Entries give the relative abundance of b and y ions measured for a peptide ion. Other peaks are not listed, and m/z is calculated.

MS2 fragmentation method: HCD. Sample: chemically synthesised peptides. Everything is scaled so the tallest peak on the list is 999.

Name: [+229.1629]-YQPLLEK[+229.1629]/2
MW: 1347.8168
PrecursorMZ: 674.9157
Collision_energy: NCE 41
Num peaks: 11
366.247 80 y4 2+
376.276 609 y1
393.234 999 b1
505.318 370 y2
521.292 819 b2
618.402 290 y3
731.429 210 b4
828.539 539 y5
844.513 90 b5
956.598 40 y6
973.556 50 b6

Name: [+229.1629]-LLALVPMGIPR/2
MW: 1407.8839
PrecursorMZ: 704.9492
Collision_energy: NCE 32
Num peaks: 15
175.119 110 y1
272.172 190 y2
343.254 729 b1
456.338 490 b2
527.375 430 b3
640.460 539 b4
670.370 659 y6
739.528 999 b5
769.439 290 y7
882.523 340 y8
953.560 709 y9
967.621 50 b7
1024.643 220 b8
1066.644 889 y10
1137.727 210 b9

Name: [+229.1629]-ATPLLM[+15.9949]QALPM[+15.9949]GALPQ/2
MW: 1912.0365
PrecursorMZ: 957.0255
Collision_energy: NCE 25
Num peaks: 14
147.076 60 y1
244.129 999 y2
357.213 90 y3
402.255 30 b2
612.392 20 b4
725.476 30 b5
729.360 180 y7
842.444 10 y8
872.511 20 b6
1000.570 20 b7
1071.607 70 b8
1184.691 500 b9
1556.838 30 b13
1669.922 110 b14

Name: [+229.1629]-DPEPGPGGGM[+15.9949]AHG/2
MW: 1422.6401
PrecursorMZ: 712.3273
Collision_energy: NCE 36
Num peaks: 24
213.098 849 y2
284.135 190 y3
345.197 999 b1
350.148 20 y8 2+
427.185 20 y10 2+
431.171 10 y4
442.250 50 b2
488.192 10 y5
545.214 30 y6
571.292 779 b3
602.235 20 y7
668.345 50 b4
674.811 50 b12 2+
699.288 50 y8
725.367 270 b5
756.309 20 y9
822.419 20 b6
853.362 150 y10
879.441 60 b7
936.462 60 b8
993.484 140 b9
1079.458 50 y12
1140.519 70 b10
1211.556 80 b11

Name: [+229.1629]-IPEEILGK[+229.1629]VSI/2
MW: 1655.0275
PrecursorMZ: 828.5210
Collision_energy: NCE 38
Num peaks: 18
343.254 999 b1
440.307 20 b2
569.350 40 b3
657.398 30 y10 2+
669.924 150 b8 2+
675.460 60 y4
698.392 80 b4
719.458 100 b9 2+
732.482 260 y5
762.974 50 b10 2+
811.476 60 b5
845.566 170 y6
924.560 40 b6
958.650 70 y7
981.582 20 b7
1087.692 60 y8
1216.735 30 y9
1313.788 569 y10

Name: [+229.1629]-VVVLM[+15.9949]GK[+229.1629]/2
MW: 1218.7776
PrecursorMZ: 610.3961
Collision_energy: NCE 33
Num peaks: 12
329.239 999 b1
376.276 260 y1
428.307 629 b2
433.297 360 y2
527.375 539 b3
580.333 180 y3
640.460 370 b4
693.417 180 y4
787.495 40 b5
792.485 170 y5
844.516 40 b6
891.553 190 y6

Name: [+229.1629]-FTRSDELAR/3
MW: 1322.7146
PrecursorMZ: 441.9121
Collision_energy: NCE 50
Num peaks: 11
175.119 999 y1
246.156 220 y2
317.697 60 b3 2+
359.240 160 y3
361.213 40 b4 2+
377.239 290 b1
418.727 390 b5 2+
478.286 100 b2
488.283 190 y4
603.310 60 y5
690.342 110 y6

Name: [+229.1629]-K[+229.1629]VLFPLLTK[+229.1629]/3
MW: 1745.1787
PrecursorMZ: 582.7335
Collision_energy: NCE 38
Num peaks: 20
294.218 100 b1 2+
343.752 350 b2 2+
376.276 200 y1
400.294 999 b3 2+
473.828 939 b4 2+
477.323 450 y2
522.354 130 b5 2+
578.897 340 b6 2+
587.428 80 b1
590.407 430 y3
635.439 100 b7 2+
685.962 30 b8 2+
686.497 80 b2
703.492 180 y4
799.581 150 b3
800.544 589 y5
946.649 140 b4
947.613 170 y6
1060.697 30 y7
1156.786 20 b6

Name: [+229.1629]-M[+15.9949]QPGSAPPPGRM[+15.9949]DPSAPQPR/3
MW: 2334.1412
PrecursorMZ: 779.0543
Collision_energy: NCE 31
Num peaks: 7
377.206 50 b1
505.264 100 b2
752.405 999 y7
759.878 100 y14 2+
792.379 500 b13 2+
817.408 100 b6
915.949 150 y18 2+

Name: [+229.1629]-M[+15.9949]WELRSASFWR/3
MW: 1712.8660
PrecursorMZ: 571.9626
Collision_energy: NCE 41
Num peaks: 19
175.119 789 y1
361.198 90 y2
377.206 70 b1
455.238 30 y7 2+
481.260 20 b5 2+
508.267 100 y3
511.780 999 y8 2+
524.776 30 b6 2+
560.295 20 b7 2+
563.285 90 b2
576.301 60 y9 2+
595.299 260 y4
603.811 80 b8 2+
666.336 250 y5
669.341 180 y10 2+
692.328 90 b3
753.368 669 y6
805.412 10 b4
1151.596 20 y9

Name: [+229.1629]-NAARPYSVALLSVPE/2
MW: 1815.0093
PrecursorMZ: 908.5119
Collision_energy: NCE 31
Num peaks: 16
245.113 799 y2
344.182 40 y3
544.806 20 b8 2+
580.325 100 b9 2+
636.867 310 b10 2+
642.388 20 b4
693.409 450 b11 2+
728.419 420 y7
736.925 999 b12 2+
786.459 230 b13 2+
834.985 20 b14 2+
1159.642 20 b9
1272.726 20 b10
1385.810 20 b11
1472.842 30 b12
1571.911 50 b13

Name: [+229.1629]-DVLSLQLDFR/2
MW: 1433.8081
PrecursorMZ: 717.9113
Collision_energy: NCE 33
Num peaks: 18
175.119 90 y1
322.187 999 y2
345.197 110 b1
437.214 10 y3
444.266 80 b2
550.298 10 y4
557.350 80 b3
644.382 90 b4
678.357 20 y5
757.466 70 b5
791.441 20 y6
878.473 50 y7
885.524 70 b6
991.557 40 y8
998.608 30 b7
1090.625 40 y9
1113.635 390 b8
1260.704 20 b9

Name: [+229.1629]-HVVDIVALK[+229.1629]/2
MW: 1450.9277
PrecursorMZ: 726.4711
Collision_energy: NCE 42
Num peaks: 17
340.700 40 b4 2+
367.229 999 b1
376.276 509 y1
397.242 10 b5 2+
466.298 450 b2
489.360 260 y2
560.397 330 y3
565.366 160 b3
659.465 200 y4
680.393 689 b4
772.549 140 y5
793.477 190 b5
887.576 80 y6
892.545 130 b6
963.582 90 b7
986.645 100 y7
1085.713 50 y8

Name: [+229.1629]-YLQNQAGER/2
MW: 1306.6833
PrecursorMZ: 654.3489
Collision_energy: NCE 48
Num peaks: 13
175.119 899 y1
304.162 50 y2
361.183 110 y3
393.234 999 b1
432.220 130 y4
506.318 699 b2
560.279 70 y5
634.376 490 b3
674.322 90 y6
748.419 210 b4
802.380 70 y7
876.478 70 b5
915.464 100 y8